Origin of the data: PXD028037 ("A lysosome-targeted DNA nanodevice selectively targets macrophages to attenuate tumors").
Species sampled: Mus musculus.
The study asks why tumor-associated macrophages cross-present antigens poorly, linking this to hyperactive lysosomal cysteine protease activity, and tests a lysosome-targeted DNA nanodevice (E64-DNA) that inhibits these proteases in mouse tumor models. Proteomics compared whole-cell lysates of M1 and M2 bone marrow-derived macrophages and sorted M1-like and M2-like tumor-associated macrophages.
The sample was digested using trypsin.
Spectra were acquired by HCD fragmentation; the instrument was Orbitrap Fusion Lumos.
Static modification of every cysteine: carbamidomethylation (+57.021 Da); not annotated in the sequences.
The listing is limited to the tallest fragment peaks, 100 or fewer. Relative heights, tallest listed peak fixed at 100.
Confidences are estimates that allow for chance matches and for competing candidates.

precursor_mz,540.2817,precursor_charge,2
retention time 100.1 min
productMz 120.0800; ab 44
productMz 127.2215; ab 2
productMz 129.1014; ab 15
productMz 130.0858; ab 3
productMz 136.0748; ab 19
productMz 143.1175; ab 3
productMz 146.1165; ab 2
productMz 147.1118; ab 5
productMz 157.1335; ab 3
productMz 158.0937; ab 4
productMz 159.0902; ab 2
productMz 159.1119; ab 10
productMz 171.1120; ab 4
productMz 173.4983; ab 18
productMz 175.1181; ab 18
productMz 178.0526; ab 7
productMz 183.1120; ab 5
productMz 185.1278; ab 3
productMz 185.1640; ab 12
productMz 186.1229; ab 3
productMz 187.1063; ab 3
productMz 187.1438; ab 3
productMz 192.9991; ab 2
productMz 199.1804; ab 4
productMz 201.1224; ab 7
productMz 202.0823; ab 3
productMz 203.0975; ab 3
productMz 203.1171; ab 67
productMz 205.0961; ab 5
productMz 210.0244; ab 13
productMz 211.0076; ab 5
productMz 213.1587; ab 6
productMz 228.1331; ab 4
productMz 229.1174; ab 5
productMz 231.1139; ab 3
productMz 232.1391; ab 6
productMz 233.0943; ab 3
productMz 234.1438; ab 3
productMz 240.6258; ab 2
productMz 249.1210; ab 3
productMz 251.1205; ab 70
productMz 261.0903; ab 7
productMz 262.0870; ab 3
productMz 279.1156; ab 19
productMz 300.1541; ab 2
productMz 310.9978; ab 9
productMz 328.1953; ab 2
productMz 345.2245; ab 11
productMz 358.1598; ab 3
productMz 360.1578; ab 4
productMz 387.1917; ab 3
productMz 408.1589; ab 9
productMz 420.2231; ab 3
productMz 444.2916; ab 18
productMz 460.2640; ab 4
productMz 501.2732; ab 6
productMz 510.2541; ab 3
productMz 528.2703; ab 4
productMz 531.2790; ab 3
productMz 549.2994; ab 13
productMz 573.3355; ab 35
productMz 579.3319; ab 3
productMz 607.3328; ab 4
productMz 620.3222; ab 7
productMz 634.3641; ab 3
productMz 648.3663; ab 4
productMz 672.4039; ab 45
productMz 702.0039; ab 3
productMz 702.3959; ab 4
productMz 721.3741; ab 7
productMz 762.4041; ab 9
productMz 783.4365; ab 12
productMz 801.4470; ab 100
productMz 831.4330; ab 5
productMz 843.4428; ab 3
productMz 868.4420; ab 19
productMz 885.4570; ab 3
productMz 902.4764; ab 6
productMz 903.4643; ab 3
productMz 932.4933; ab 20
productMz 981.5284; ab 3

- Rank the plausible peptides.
  - FMEVEVAVR, confident, 99%

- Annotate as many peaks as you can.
  F immonium	120.0800
internal VA-28	143.1175
y1-17	158.0937
internal VA	171.1120
y1	175.1181
internal EV-28	201.1224
internal EV	229.1174
internal ME-28	233.0943
a2	251.1205
internal ME	261.0903
b2	279.1156
internal EVA	300.1541
y3-17	328.1953
y3	345.2245
internal EVE	358.1598
internal MEV	360.1578
b3	408.1589
y4	444.2916
p-18(2+)	531.2790
y5	573.3355
y6	672.4039
y7-18	783.4365
y7	801.4470
y8	932.4933

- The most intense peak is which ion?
  The peak at m/z 801.4470 comes from y7, that is, the last 7 residues (EVEVAVR), charge 1+.

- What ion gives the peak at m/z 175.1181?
  At m/z 175.1181: y1, corresponding to the last residue (R), charge 1+.